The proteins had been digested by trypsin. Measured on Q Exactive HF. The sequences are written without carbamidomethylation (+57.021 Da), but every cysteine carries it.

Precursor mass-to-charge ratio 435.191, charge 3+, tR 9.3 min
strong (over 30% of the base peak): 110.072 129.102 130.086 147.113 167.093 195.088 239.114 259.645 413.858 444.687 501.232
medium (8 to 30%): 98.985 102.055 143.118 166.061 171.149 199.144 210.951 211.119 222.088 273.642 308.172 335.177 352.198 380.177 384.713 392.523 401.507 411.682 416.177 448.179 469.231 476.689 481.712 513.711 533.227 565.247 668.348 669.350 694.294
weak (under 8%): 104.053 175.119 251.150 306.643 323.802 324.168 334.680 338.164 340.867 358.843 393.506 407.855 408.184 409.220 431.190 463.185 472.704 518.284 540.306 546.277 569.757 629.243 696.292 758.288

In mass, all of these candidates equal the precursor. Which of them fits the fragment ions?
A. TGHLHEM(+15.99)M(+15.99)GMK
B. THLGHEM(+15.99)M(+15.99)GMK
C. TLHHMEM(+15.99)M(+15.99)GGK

Choice B, THLGHEM(+15.99)M(+15.99)GMK. The number of matched b and y ions is 11 for A, 15 for B and 4 for C.

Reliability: 95%
Fragment matches:
- 102.055: E immonium
- 104.053: M immonium
- 110.072: H immonium
- 129.102: y1-H2O
- 130.086: y1-NH3
- 147.113: y1
- 211.119: a2
- 239.114: b2
- 273.642: b5^2+
- 308.172: internal HLG
- 335.177: y3
- 338.164: b6^2+
- 352.198: b3
- 401.507: y10^3+
- 409.220: b4
- 411.682: b7^2+
- 413.858: parent-CH4SO^3+
- 416.177: y7-CH4SO^2+
- 444.687: y8-CH4SO^2+
- 448.179: y7^2+
- 476.689: y8^2+
- 501.232: y9-CH4SO^2+
- 513.711: b9^2+
- 518.284: a5
- 533.227: y9^2+
- 546.277: b5
- 565.247: y5-CH4SO
- 629.243: y5
- 694.294: y6-CH4SO
- 758.288: y6